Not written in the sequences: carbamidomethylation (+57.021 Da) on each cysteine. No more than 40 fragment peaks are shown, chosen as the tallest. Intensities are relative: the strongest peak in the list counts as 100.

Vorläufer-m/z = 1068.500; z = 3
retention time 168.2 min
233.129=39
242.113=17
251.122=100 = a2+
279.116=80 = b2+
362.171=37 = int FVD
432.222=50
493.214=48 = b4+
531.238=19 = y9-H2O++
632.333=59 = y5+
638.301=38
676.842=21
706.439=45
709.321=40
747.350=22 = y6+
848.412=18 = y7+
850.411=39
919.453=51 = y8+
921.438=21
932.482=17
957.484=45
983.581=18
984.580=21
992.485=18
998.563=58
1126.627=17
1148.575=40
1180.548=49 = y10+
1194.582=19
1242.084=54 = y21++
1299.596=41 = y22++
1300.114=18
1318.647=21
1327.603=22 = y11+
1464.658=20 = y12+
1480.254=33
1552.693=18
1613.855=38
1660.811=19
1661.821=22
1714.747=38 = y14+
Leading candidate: MFVDLN(+0.98)PDSDKIIYSHFTCATDTENIR, 45% / MFVDLNPDSDKIIYSHFTCATDTENIR selected as M+1, 40%
Neutral mass: 3202.478 Da

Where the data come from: Source species: Homo sapiens. The sample: material: colon mucosa biopsy (sigmoid); clinical group: healthy control; method: nanoLC C18, Q Exactive Plus, positive DDA, label-free. The protein sample was treated with trypsin for digestion. The fragments were produced by HCD.